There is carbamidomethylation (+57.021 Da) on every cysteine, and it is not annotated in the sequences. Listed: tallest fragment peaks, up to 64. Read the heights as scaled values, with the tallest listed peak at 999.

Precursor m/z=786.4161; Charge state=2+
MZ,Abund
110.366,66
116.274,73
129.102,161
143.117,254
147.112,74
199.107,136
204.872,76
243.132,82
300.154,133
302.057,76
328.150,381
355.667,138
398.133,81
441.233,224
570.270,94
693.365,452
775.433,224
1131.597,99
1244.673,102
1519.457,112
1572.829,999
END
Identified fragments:
mz,ion
129.102,y1-H2O
147.112,y1
199.107,b2
300.154,a3
328.150,b3
441.233,b4
570.270,b5
775.433,y7
1131.597,y10
1244.673,y11
Putative peptide: [+27.9949]-GIELENIDAADKKK, low

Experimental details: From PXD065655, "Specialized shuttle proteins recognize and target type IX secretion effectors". This one is from Flavobacterium johnsoniae. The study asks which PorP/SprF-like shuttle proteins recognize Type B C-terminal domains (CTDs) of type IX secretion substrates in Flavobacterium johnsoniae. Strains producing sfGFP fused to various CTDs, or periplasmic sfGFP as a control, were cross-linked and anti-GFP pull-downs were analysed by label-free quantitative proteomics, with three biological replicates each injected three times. Sample conditions: strain: CJ1827 (streptomycin-resistant derivative of ATCC 17061); material: cell lysate; medium: Casitone Yeast Extract (CYE); extract: anti-GFP co-immunoprecipitation after DSSO cross-linking. The enzyme used for digestion was trypsin. Run on Q Exactive Plus. Fragment m/z values are singly charged equivalents where a charge could be assigned, and as recorded otherwise.